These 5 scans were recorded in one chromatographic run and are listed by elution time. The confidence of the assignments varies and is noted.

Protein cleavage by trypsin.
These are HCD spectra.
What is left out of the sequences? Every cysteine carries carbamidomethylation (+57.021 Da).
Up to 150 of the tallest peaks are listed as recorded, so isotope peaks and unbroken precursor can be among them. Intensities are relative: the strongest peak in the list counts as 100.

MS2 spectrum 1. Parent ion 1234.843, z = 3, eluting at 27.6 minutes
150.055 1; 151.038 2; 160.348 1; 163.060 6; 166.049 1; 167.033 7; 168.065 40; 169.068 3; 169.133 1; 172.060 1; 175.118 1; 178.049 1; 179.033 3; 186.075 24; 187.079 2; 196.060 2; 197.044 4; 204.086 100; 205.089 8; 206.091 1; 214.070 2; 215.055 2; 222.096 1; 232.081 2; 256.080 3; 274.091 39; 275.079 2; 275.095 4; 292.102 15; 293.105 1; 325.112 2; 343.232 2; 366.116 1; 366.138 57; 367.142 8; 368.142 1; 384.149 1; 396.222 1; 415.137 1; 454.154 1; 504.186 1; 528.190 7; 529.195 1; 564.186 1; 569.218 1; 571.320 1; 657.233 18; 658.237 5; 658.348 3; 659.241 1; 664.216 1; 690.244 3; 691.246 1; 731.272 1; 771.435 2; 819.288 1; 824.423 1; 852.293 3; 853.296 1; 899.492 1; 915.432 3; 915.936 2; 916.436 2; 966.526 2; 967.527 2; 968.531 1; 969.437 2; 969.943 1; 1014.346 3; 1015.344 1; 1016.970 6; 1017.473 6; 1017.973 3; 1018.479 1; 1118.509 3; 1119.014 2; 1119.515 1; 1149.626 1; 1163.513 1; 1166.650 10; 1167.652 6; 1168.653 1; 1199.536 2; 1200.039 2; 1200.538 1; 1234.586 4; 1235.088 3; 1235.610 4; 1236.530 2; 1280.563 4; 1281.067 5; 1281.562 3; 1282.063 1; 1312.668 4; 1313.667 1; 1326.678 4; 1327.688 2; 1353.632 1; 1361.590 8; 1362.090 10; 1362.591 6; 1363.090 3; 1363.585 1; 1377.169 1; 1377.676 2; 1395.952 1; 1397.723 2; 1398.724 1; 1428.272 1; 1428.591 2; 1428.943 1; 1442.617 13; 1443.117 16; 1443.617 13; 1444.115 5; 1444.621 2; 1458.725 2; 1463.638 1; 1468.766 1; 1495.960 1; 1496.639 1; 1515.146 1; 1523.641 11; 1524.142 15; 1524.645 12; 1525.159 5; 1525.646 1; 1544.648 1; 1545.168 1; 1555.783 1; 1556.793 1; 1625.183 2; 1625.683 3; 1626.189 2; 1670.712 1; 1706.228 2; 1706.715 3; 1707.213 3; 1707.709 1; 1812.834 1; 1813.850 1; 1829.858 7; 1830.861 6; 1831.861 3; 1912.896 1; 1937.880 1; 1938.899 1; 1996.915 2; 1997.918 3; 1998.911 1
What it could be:
  N(HexNAc3Hex6NeuAc1)CSAACPGLQLSNNPVK, good, 90%
Theoretical neutral mass: 3701.5065 Da
Matched peaks: 168.065 oxonium HexNAc-2H2O; 169.068 oxonium HexNAc-2H2O M+1; 186.075 oxonium HexNAc-H2O; 187.079 oxonium HexNAc-H2O M+1; 204.086 oxonium HexNAc; 205.089 oxonium HexNAc M+1; 206.091 oxonium HexNAc M+2; 274.091 oxonium NeuAc-H2O; 275.079 b(2); 275.095 oxonium NeuAc-H2O M+1; 292.102 oxonium NeuAc; 293.105 oxonium NeuAc M+1; 343.232 y(3); 366.138 oxonium HexHexNAc; 367.142 oxonium HexHexNAc M+1; 368.142 oxonium HexHexNAc M+2; 396.222 int. PGLQ; 504.186 b(5); 528.190 oxonium Hex2HexNAc; 529.195 oxonium Hex2HexNAc M+1; 657.233 oxonium HexHexNAcNeuAc; 658.237 oxonium HexHexNAcNeuAc M+1; 658.348 y(6); 659.241 oxonium HexHexNAcNeuAc M+2; 664.216 b(6); 771.435 y(7); 899.492 y(8); 915.432 Y0^2; 915.936 Y0^2 M+1; 916.436 Y0^2 M+2; 1016.970 Y1^2; 1017.473 Y1^2 M+1; 1017.973 Y1^2 M+2; 1018.479 Y1^2 M+3; 1118.509 Y2^2; 1119.014 Y2^2 M+1; 1119.515 Y2^2 M+2; 1149.626 y(11)-NH3; 1166.650 y(11); 1167.652 y(11) M+1; 1168.653 y(11) M+2; 1199.536 Y3^2; 1200.039 Y3^2 M+1; 1200.538 Y3^2 M+2; 1280.563 Y4^2; 1281.067 Y4^2 M+1; 1281.562 Y4^2 M+2; 1282.063 Y4^2 M+3; 1326.678 y(12); 1327.688 y(12) M+1; 1361.590 Y5^2; 1362.090 Y5^2 M+1; 1362.591 Y5^2 M+2; 1363.090 Y5^2 M+3; 1397.723 y(13); 1398.724 y(13) M+1; 1468.766 y(14); 1555.783 y(15); 1556.793 y(15) M+1; 1829.858 Y0; 1830.861 Y0 M+1; 1831.861 Y0 M+2

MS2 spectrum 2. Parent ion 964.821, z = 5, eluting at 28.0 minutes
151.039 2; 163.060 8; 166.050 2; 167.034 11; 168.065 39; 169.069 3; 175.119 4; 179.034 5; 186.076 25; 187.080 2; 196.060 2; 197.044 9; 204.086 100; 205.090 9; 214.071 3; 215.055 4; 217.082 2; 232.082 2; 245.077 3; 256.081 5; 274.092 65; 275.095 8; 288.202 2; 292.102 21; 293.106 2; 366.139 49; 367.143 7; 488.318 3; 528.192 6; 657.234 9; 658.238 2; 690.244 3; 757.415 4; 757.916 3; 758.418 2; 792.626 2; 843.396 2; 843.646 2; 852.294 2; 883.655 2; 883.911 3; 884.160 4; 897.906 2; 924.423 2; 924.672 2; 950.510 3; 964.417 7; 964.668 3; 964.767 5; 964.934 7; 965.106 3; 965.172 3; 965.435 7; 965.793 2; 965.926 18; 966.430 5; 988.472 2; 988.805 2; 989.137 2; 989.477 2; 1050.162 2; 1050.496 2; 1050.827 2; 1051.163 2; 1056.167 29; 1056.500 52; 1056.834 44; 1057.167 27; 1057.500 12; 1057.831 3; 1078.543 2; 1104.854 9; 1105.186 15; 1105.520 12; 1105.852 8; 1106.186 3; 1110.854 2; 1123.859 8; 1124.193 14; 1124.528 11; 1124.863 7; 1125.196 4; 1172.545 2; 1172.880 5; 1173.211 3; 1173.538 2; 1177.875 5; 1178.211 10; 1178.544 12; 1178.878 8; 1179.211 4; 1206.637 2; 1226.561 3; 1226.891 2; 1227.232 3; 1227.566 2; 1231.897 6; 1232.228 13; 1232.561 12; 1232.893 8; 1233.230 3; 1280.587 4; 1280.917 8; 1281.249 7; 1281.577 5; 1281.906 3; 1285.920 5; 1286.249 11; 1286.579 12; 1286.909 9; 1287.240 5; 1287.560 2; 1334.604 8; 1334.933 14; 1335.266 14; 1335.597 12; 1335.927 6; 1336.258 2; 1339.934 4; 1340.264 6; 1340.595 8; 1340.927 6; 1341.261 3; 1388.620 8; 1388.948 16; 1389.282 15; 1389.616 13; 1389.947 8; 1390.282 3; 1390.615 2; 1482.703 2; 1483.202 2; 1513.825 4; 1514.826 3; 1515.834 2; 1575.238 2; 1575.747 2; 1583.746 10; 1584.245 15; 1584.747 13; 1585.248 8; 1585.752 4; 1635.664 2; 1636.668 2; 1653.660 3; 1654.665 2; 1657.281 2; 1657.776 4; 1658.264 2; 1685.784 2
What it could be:
  DEGTYTCALHHSGHSPPISSQN(HexNAc3Hex5Fuc1NeuAc1)VTVLR, good, 90%
Theoretical neutral mass: 4819.0547 Da
Matched peaks: 168.065 oxonium HexNAc-2H2O; 169.069 oxonium HexNAc-2H2O M+1; 175.119 y(1); 186.076 oxonium HexNAc-H2O; 187.080 oxonium HexNAc-H2O M+1; 204.086 oxonium HexNAc; 205.090 oxonium HexNAc M+1; 217.082 a(2); 245.077 b(2); 274.092 oxonium NeuAc-H2O; 275.095 oxonium NeuAc-H2O M+1; 288.202 y(2); 292.102 oxonium NeuAc; 293.106 oxonium NeuAc M+1; 366.139 oxonium HexHexNAc; 367.143 oxonium HexHexNAc M+1; 488.318 y(4); 528.192 oxonium Hex2HexNAc; 657.234 oxonium HexHexNAcNeuAc; 658.238 oxonium HexHexNAcNeuAc M+1; 883.655 Y3^4; 883.911 Y3^4 M+1; 884.160 Y3^4 M+2; 988.472 Y0^3; 988.805 Y0^3 M+1; 989.137 Y0^3 M+2; 989.477 Y0^3 M+3; 1056.167 Y1^3; 1056.500 Y1^3 M+1; 1056.834 Y1^3 M+2; 1057.167 Y1^3 M+3; 1104.854 Y1+Fuc^3; 1105.186 Y1+Fuc^3 M+1; 1105.520 Y1+Fuc^3 M+2; 1105.852 Y1+Fuc^3 M+3; 1123.859 Y2^3; 1124.193 Y2^3 M+1; 1124.528 Y2^3 M+2; 1124.863 Y2^3 M+3; 1172.545 Y2+Fuc^3; 1172.880 Y2+Fuc^3 M+1; 1173.211 Y2+Fuc^3 M+2; 1173.538 Y2+Fuc^3 M+3; 1177.875 Y3^3; 1178.211 Y3^3 M+1; 1178.544 Y3^3 M+2; 1178.878 Y3^3 M+3; 1231.897 Y4^3; 1232.228 Y4^3 M+1; 1232.561 Y4^3 M+2; 1232.893 Y4^3 M+3; 1285.920 Y5^3; 1286.249 Y5^3 M+1; 1286.579 Y5^3 M+2; 1286.909 Y5^3 M+3; 1583.746 Y1^2; 1584.245 Y1^2 M+1; 1584.747 Y1^2 M+2; 1585.248 Y1^2 M+3; 1635.664 b(15)-H2O; 1636.668 b(15)-H2O M+1; 1653.660 b(15); 1654.665 b(15) M+1

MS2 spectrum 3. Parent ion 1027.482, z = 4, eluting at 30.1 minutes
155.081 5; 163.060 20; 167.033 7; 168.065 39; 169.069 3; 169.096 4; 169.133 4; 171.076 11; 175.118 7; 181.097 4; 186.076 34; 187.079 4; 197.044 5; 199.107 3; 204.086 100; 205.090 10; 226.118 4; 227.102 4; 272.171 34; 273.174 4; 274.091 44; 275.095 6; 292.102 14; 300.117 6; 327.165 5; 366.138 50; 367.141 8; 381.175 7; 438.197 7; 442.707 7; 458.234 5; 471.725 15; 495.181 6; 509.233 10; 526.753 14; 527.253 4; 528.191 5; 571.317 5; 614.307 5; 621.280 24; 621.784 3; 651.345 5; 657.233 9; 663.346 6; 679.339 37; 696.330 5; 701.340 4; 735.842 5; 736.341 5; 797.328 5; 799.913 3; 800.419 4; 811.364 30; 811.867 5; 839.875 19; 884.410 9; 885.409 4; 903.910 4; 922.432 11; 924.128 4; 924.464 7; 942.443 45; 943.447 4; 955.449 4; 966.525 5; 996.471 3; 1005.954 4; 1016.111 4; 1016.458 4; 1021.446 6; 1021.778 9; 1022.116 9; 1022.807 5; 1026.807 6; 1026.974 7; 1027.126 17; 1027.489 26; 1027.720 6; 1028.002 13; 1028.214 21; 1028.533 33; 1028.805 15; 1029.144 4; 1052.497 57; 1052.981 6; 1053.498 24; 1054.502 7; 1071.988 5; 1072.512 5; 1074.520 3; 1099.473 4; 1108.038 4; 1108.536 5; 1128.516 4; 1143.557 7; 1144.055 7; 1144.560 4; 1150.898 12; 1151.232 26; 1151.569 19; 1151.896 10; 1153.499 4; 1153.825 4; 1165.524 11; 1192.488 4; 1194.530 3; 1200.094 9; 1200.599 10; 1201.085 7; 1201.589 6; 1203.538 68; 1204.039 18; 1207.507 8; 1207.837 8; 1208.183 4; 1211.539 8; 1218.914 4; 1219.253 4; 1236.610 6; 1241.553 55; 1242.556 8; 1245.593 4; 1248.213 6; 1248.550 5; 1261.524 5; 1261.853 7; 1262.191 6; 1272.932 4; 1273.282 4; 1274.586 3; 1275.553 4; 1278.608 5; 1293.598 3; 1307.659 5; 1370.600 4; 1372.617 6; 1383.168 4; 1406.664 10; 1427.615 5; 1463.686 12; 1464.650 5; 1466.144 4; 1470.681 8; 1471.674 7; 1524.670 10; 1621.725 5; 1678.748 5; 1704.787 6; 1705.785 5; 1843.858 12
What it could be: no peptide assigned

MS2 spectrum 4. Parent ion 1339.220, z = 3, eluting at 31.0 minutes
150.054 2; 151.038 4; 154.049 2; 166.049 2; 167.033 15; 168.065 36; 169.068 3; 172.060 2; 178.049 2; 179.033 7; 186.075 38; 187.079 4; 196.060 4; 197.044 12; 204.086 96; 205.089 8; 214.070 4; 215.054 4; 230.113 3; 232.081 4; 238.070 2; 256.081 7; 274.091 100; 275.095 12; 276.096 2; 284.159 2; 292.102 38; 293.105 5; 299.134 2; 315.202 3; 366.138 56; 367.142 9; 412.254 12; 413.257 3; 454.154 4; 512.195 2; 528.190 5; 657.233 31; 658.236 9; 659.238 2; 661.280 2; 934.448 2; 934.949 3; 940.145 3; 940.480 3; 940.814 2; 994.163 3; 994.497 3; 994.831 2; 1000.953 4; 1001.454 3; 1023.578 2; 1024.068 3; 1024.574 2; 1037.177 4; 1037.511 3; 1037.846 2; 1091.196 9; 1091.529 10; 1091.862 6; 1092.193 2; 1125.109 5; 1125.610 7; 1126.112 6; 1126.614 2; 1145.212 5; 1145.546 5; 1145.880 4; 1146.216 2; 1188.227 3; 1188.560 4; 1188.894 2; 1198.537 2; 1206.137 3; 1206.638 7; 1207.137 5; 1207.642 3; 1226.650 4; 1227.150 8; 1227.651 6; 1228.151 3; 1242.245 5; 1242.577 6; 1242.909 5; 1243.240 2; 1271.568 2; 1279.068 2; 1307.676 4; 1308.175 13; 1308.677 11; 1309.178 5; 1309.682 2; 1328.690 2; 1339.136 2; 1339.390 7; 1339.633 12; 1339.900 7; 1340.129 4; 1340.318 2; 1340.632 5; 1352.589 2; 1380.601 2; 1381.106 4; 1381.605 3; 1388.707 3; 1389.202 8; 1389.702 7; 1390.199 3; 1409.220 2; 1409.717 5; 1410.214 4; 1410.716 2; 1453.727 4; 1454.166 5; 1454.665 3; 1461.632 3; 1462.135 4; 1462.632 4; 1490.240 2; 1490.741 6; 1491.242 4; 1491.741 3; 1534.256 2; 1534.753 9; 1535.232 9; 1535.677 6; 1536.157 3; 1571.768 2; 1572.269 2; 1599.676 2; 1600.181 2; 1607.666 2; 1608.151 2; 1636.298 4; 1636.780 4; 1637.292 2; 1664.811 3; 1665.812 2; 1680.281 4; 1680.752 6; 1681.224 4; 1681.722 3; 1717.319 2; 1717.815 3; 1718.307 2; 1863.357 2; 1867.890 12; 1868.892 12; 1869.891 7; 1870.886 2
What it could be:
  ETN(HexNAc4Hex5Fuc1NeuAc2)TTSQMQAALLEK, good, 90%
Theoretical neutral mass: 4014.6391 Da
Matched peaks: 168.065 oxonium HexNAc-2H2O; 169.068 oxonium HexNAc-2H2O M+1; 186.075 oxonium HexNAc-H2O; 187.079 oxonium HexNAc-H2O M+1; 204.086 oxonium HexNAc; 205.089 oxonium HexNAc M+1; 274.091 oxonium NeuAc-H2O; 275.095 oxonium NeuAc-H2O M+1; 276.096 oxonium NeuAc-H2O M+2; 292.102 oxonium NeuAc; 293.105 oxonium NeuAc M+1; 366.138 oxonium HexHexNAc; 367.142 oxonium HexHexNAc M+1; 512.195 oxonium HexHexNAcFuc; 528.190 oxonium Hex2HexNAc; 657.233 oxonium HexHexNAcNeuAc; 658.236 oxonium HexHexNAcNeuAc M+1; 659.238 oxonium HexHexNAcNeuAc M+2; 934.448 Y1^2; 934.949 Y1^2 M+1; 1279.068 Y5^2; 1664.811 Y0; 1665.812 Y0 M+1; 1867.890 Y1; 1868.892 Y1 M+1; 1869.891 Y1 M+2; 1870.886 Y1 M+3

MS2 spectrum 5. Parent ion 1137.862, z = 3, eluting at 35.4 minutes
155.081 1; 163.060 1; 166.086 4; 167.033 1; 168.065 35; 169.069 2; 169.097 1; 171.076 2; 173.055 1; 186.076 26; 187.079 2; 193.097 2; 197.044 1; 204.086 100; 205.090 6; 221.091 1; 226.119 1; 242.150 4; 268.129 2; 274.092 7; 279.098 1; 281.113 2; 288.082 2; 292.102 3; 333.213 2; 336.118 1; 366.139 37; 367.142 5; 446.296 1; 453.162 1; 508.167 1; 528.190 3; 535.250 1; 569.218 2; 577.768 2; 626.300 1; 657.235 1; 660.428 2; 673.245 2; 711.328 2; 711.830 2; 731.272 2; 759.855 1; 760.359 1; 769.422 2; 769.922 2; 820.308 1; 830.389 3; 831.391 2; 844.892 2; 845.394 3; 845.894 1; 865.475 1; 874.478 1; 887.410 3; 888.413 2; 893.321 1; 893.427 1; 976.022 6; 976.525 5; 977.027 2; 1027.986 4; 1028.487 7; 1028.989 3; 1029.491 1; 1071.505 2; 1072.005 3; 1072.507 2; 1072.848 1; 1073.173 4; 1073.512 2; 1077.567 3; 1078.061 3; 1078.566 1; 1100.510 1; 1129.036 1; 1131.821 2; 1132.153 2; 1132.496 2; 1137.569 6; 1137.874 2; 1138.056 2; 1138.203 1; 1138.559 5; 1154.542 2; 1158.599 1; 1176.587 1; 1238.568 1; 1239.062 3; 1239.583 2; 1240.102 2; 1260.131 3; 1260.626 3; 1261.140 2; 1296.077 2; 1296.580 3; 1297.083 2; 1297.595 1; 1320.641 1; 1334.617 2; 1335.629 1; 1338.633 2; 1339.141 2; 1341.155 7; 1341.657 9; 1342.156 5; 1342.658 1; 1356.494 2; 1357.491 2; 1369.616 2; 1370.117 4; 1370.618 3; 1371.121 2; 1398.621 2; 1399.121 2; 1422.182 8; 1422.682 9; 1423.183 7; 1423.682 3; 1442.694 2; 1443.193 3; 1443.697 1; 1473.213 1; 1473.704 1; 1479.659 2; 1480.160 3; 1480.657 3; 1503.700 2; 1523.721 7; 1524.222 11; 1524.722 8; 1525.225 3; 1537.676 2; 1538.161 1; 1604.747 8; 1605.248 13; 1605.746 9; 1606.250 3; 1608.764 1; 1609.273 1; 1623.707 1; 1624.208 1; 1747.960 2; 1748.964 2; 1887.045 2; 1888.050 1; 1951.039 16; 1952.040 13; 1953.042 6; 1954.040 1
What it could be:
  LQLSNGNM(ox)TLTLLSVK, glycosylated (about 1664 Da of glycan, composition uncertain), good, 90%
Matched peaks: 168.065 oxonium HexNAc-2H2O; 169.069 oxonium HexNAc-2H2O M+1; 186.076 oxonium HexNAc-H2O; 187.079 oxonium HexNAc-H2O M+1; 204.086 oxonium HexNAc; 205.090 oxonium HexNAc M+1; 242.150 b(2); 333.213 y(3); 366.139 oxonium HexHexNAc; 367.142 oxonium HexHexNAc M+1; 446.296 y(4); 528.190 oxonium Hex2HexNAc; 660.428 y(6); 874.478 Y0^2; 976.022 Y1^2; 976.525 Y1^2 M+1; 977.027 Y1^2 M+2; 1071.505 b(10)-NH3; 1072.507 b(10)-NH3 M+1; 1073.512 b(10)-NH3 M+2; 1077.567 Y2^2; 1078.061 Y2^2 M+1; 1078.566 Y2^2 M+2; 1158.599 Y3^2; 1320.641 Y5^2; 1747.960 Y0; 1748.964 Y0 M+1; 1951.039 Y1; 1952.040 Y1 M+1; 1953.042 Y1 M+2; 1954.040 Y1 M+3